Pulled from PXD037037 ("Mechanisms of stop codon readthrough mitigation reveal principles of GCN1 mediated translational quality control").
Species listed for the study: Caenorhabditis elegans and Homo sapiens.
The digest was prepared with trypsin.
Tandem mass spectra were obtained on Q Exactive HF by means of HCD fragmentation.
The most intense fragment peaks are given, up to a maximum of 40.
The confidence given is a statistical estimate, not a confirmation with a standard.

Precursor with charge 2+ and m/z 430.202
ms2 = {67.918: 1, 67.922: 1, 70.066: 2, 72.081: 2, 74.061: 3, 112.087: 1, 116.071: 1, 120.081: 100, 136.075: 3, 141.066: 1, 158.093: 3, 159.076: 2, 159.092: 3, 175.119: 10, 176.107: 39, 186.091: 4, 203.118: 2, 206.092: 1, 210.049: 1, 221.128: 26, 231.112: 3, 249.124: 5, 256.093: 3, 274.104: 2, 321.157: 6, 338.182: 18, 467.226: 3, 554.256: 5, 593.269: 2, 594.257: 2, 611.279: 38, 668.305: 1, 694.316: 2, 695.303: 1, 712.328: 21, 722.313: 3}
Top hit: FTGSEYR - confident, 99%
Elemental formula: C38H54N10O13
Theoretical neutral mass: 858.3872 Da
Explained intensity: 81%
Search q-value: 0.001
Protein match: Cytochrome b-c1 complex subunit 1, mitochondrial (ucr-1, P98080)
Position in protein: 258-264
Species: Caenorhabditis elegans
Measured neutral mass: 858.389 Da
Order not shown by the fragments: none
Fragment annotation: 74.061 is imm T; 112.087 is imm R-NH3; 120.081 is imm F; 136.075 is imm Y; 141.066 is int TG-H2O; 158.093 is y1-NH3; 159.076 is int TG; 175.119 is y1; 221.128 is a2; 231.112 is b2-H2O; 249.124 is b2; 256.093 is int GSE-H2O; 274.104 is int GSE; 321.157 is y2-NH3; 338.182 is y2; 467.226 is y3; 554.256 is y4; 593.269 is y5-H2O; 594.257 is y5-NH3; 611.279 is y5; 694.316 is y6-H2O; 695.303 is y6-NH3; 712.328 is y6